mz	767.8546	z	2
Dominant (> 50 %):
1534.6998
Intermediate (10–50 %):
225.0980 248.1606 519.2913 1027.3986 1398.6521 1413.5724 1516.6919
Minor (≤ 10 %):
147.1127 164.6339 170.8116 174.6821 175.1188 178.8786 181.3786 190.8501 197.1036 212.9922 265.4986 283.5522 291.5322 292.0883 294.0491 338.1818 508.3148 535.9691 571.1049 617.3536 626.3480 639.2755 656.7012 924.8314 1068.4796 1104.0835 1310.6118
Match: HSLEGDEGSDFITK 0.99
Molecular formula: C65H99N17O26
Theoretical neutral mass: 1533.6947 Da
Share of listed intensity explained: 55%
Bond coverage: 7 of 13
Protein match: Gamma-taxilin (Txlng, Q8BHN1)
Location: 78-91
Protein's organism: Mus musculus
Neutral mass: 1533.695 Da
Residues whose order the peaks leave open: H1-S2, G5-D6, E7-D10, F11-I12
Labelled peaks:
prec: 1534.6998
b2: 225.0980
y2: 248.1606
b10: 1027.3986
y4: 508.3148
b3: 338.1818
y12: 1310.6118
y10: 1068.4796
b6: 639.2755
a2: 197.1036
y1: 147.1127

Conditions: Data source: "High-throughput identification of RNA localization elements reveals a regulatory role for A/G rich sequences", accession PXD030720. Taxon: Mus musculus. Desthiobiotinylated in vitro transcribed RNA probes on streptavidin beads incubated with differentiated CAD or N2a cell lysate; eluates TCA-precipitated, microwave-assisted trypsin digestion; nanoAcquity UPLC with Q Exactive, HCD; MaxQuant label-free. Experimental condition: material: RNA pull-down eluate from differentiated neuronal cell lysate; extract: desthiobiotinylated RNA affinity purification. Protease for the digest: trypsin. The mass spectrometer was Q Exactive HF. Where isotope peaks gave a fragment's charge, it was converted to its singly charged m/z.